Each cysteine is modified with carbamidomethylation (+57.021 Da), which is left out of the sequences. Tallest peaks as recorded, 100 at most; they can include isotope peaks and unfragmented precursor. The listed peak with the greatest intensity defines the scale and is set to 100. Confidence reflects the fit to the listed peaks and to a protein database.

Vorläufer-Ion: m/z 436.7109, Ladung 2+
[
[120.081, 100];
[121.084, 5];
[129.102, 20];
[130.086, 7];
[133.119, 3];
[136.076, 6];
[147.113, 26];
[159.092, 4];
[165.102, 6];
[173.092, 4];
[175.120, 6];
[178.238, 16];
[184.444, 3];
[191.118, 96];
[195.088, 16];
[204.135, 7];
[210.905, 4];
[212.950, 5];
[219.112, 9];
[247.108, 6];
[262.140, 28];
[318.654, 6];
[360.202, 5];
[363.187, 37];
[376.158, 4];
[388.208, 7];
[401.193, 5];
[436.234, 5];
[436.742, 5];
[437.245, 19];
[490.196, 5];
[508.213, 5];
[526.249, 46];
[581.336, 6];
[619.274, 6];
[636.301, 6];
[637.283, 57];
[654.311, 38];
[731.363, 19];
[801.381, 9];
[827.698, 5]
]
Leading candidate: AFQYTDK 0.99
Error: -0.4 ppm
Bond coverage: 6 of 6
Observed mass: 871.407 Da
Peptide ends: one end was not made by the enzyme
Order not shown by the fragments: none
Matched peaks: {"120.081": "immonium F", "121.084": "immonium F M+1", "129.102": "y1-H2O", "130.086": "y1-NH3", "136.076": "immonium Y", "147.113": "y1", "191.118": "a2", "219.112": "b2", "262.140": "y2", "318.654": "y5-H2O 2+", "363.187": "y3", "401.193": "y6 2+", "526.249": "y4", "636.301": "y5-H2O", "637.283": "y5-NH3", "654.311": "y5", "801.381": "y6"}

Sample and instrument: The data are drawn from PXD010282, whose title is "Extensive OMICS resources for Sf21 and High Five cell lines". The study covers Spodoptera frugiperda and Trichoplusia ni. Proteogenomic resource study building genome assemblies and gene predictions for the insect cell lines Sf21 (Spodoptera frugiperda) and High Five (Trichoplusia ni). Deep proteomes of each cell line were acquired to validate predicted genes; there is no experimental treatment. Sample conditions: strain: High Five; material: cells; extract: tryptic peptides, high pH reversed-phase prefractionated; method: MaxQuant Andromeda peak list, HCD FTMS. The protease here was trypsin. The software merged each recognised isotope cluster into one peak at charge 1.